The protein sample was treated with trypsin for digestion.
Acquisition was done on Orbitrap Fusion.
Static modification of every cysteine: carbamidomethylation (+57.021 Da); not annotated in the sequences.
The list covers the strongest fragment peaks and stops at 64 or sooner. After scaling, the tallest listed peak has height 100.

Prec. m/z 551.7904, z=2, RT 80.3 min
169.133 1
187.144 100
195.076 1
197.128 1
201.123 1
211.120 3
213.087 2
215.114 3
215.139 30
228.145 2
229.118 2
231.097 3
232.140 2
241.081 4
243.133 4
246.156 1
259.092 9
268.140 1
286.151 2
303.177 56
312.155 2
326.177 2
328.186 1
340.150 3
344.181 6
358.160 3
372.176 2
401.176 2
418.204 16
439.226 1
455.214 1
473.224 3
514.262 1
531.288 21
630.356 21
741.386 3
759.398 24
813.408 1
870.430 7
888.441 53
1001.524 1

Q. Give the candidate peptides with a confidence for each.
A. TLEEVLDARG (confidence 0.99)

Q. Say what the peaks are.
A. 187.144: a2, 197.128: b2-H2O, 201.123: int. EV-CO, 215.114: y2-NH3, 215.139: b2, 228.145: int. AR, 229.118: int. EV, 231.097: int. EE-CO, 232.140: y2, 241.081: int. EE-H2O, 243.133: int. LE, 259.092: int. EE, 286.151: y3-NH3, 303.177: y3, 328.186: int. VLD, 340.150: int. EEV-H2O, 344.181: b3, 358.160: int. EEV, 372.176: int. LEE, 401.176: y4-NH3, 418.204: y4, 455.214: b4-H2O, 473.224: b4, 514.262: y5-NH3, 531.288: y5, 630.356: y6, 741.386: y7-H2O, 759.398: y7, 870.430: y8-H2O, 888.441: y8, 1001.524: y9

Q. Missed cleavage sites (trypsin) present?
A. 1, after R9.

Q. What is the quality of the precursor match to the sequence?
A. With a calculated m/z of 551.7906, the error comes to -0.3 ppm.